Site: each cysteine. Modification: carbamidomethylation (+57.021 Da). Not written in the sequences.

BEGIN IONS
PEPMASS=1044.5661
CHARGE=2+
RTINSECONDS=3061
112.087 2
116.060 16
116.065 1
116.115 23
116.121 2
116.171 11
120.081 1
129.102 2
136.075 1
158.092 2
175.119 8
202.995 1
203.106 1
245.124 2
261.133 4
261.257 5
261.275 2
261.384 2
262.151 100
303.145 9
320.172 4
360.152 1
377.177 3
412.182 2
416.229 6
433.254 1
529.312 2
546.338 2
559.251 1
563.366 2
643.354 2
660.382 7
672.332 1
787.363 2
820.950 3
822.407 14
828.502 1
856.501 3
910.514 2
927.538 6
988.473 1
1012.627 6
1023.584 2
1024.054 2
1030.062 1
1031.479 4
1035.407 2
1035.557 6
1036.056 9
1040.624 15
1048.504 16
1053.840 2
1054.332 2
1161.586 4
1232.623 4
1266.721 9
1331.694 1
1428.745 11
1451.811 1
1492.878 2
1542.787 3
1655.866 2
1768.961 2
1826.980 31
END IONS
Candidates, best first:
* YRILNPVAIPEGQFIDSR, probability 99%
Calculated mass: 2087.1164 Da
Error: +0.6 ppm
Intensity explained: 77%
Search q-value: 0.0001
Protein's organism: Homo sapiens
Precursor neutral mass: 2087.118 Da
Identified fragments: imm. R-NH3 112.09; imm. F 120.08; imm. Y 136.08; y1-NH3 158.09; y1 175.12; y2-NH3 245.12; y2 262.15; b2-NH3 303.15; b2 320.17; y3-NH3 360.15; y3 377.18; internal-PEGQ 412.18; b3-NH3 416.23; b3 433.25; b4-NH3 529.31; b4 546.34; internal-PEGQF 559.25; b5-NH3 643.35; b5 660.38; internal-PEGQFI 672.33; y7 822.41; a7 828.50; b7 856.50; b8-NH3 910.51; b8 927.54; a9 1012.63; y9-NH3 1031.48; precursor-H2O^2 1035.56; precursor-NH3^2 1036.06; b9 1040.62; y9 1048.50; y10 1161.59; y11 1232.62; b11 1266.72; y12 1331.69; y13 1428.75; b13 1451.81; y14 1542.79; y15 1655.87; y16 1768.96; b16 1826.98

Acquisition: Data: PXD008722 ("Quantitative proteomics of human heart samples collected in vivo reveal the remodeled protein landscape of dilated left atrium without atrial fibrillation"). The origin of the sample is Homo sapiens. The sample: material: right atrium biopsy; clinical group: mitral valve regurgitation; fraction: 5. The protein sample was treated with trypsin for digestion. Spectra were acquired by HCD fragmentation; the instrument was Q Exactive.